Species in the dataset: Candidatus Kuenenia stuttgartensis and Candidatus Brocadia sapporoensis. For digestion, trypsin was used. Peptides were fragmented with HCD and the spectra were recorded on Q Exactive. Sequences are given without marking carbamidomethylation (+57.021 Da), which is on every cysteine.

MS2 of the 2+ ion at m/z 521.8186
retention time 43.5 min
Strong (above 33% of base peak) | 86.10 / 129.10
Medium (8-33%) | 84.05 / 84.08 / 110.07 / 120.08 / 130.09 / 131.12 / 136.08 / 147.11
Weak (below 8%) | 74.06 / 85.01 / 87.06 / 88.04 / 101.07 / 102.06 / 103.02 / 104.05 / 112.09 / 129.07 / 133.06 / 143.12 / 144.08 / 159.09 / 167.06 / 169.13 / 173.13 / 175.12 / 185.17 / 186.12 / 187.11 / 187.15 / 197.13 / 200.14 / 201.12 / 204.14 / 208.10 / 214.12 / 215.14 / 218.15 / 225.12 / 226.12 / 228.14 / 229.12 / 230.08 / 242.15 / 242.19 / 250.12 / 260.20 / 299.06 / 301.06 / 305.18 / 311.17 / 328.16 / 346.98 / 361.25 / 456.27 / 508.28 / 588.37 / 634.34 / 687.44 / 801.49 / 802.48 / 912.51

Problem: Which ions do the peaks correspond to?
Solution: 74.06 = imm T, 84.05 = imm Q-NH3, 84.08 = imm K-NH3, 86.10 = imm L/I, 87.06 = imm N, 101.07 = imm Q, 129.10 = y1-H2O, 130.09 = y1-NH3, 147.11 = y1, 225.12 = b2-NH3, 242.15 = b2, 242.19 = y2-H2O, 260.20 = y2, 328.16 = NVN internal, 361.25 = y3, 456.27 = y8-H2O++, 588.37 = y5, 687.44 = y6, 801.49 = y7

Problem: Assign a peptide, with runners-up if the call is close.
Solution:
#1 IQNVNITLK (high)

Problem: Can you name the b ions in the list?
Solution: b2.

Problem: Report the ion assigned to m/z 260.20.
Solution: The peak at m/z 260.20 is y2: the last 2 residues (LK), charge 1+.

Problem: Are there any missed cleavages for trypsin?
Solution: No.